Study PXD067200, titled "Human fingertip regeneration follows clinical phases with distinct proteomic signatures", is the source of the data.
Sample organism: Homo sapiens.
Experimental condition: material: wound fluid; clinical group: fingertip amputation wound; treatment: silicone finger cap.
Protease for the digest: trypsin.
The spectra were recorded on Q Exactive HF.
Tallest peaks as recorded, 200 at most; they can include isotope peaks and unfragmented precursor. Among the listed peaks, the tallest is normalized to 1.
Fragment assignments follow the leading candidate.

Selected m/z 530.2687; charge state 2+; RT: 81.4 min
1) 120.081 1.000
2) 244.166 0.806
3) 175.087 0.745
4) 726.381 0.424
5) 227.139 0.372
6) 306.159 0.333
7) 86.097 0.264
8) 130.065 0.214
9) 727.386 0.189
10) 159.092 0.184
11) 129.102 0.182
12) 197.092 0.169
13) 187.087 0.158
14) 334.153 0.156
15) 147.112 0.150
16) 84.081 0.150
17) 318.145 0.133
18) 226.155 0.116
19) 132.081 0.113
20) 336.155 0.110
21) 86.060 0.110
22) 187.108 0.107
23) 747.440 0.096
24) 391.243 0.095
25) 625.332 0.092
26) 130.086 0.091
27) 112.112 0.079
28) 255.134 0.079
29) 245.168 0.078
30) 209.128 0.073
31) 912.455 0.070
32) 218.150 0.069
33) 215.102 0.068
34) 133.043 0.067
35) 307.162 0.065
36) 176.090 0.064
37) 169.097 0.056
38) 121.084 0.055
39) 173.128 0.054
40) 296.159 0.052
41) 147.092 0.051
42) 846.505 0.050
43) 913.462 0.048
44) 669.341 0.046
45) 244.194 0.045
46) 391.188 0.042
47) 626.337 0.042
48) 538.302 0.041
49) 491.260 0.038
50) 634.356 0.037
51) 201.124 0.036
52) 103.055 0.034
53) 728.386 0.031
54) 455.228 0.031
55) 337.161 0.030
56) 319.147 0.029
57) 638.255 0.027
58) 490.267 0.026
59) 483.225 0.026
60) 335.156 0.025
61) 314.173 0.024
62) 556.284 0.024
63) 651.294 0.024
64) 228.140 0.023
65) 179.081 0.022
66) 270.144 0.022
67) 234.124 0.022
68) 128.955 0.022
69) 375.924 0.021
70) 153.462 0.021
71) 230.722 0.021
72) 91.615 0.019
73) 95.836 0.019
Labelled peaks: 120.08 Imm-F | 244.17 y(2) | 726.38 y(6) | 227.14 y(2)-NH3 | 306.16 a(2) | 727.39 y(6) iso1 | 159.09 Imm-W | 129.10 y(1)-H2O | 334.15 b(2) | 147.11 y(1) | 84.08 Imm-K-NH3 | 318.15 TSF-H2O internal | 226.16 y(2)-H2O | 336.16 TSF internal | 625.33 y(5) | 130.09 y(1)-NH3 | 245.17 y(2) iso1 | 912.46 y(7) | 307.16 a(2) iso1 | 121.08 Imm-F iso1 | 913.46 y(7) iso1 | 626.34 y(5) iso1 | 538.30 y(4) | 728.39 y(6) iso2 | 337.16 TSF internal iso1 | 319.15 TSF-H2O internal iso1 | 483.23 TSFF internal | 335.16 b(2) iso1 | 651.29 b(5)-H2O | 228.14 y(2)-NH3 iso1
Top hit: FWTSFFPK, probability 99%
PTMs: none; Calculated mass: 1058.5226 Da; Intensity explained: 60%; Organism: Homo sapiens